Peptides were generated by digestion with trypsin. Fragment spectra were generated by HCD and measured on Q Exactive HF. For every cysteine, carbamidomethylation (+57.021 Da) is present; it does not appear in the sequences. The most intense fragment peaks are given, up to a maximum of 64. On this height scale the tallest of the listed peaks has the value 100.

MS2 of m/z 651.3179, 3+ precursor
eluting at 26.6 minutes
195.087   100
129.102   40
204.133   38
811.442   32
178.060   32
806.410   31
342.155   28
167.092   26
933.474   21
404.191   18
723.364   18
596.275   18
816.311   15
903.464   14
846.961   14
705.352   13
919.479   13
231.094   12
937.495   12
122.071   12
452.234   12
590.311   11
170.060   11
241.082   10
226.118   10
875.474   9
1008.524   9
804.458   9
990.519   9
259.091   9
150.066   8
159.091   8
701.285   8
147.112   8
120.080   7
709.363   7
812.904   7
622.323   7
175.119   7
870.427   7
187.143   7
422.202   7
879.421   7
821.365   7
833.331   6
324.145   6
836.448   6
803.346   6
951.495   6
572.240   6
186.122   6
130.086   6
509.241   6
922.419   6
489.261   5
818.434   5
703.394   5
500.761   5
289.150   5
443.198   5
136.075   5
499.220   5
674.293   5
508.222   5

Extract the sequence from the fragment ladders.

With m/z 651.3179 and charge 3+, the precursor has a neutral mass of 1950.932 Da.

Starting from water plus a proton (19.018), the y series reads from the C-terminus:
y1 147.112: +128.094 = K
y2 204.133: +57.021 = G
y ion 422.202: +218.069 = a gap, perhaps A + M(+15.99), or M + S
y ion 622.323: +200.121 = a gap, perhaps L/I + S, or T + V
y ion 723.364: +101.041 = T
y ion 836.448: +113.084 = L/I
y ion 937.495: +101.047 = T
y ion 1008.524: +71.029 = A
Last y ion to whole peptide (MH+): 943.42 = a stretch that the mass alone does not identify

b-ion ladder, read starting at the N-terminus, from a single proton (1.007):
b2 195.087: +194.080 = a gap, perhaps G + H
b3 342.155: +147.068 = F
b4 443.198: +101.043 = T
b5 572.240: +129.042 = E
b6 701.285: +129.045 = E
b7 816.311: +115.026 = D

Given the precursor mass, the b ion at 816.311 and the y ion at 1008.524 break bonds that are 128.11 apart: K

Together the steps give {194.080}FTEEDKATLT{200.121}{218.069}GK, with each open stretch written as its mass. Mass does not tell L from I, so L stands for either.

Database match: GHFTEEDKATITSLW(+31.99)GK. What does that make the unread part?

Gap 194.080 -> GH (194.080)
Gap 200.121 -> SL (200.116)
Gap 218.069 -> W(+31.99) (218.069)
Calculated mass 1950.932 Da; observed 1950.932 Da.

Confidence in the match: 90%
What each peak is:
- 120.080: Imm-F
- 129.102: y1-H2O
- 130.086: y1-NH3
- 147.112: y1
- 159.091: Imm-W
- 167.092: a2
- 186.122: y2-H2O
- 195.087: b2
- 204.133: y2
- 231.094: TE internal
- 241.082: EE-H2O internal
- 259.091: EE internal
- 324.145: b3-H2O
- 342.155: b3
- 404.191: y3-H2O
- 422.202: y3
- 443.198: b4
- 499.220: b9-H2O++
- 508.222: b9++
- 572.240: b5
- 622.323: y5
- 701.285: b6
- 705.352: y6-H2O
- 723.364: y6
- 816.311: b7
- 818.434: y7-H2O
- 836.448: y7
- 870.427: y15-H2O++
- 879.421: y15++
- 919.479: y8-H2O
- 937.495: y8
- 990.519: y9-H2O
- 1008.524: y9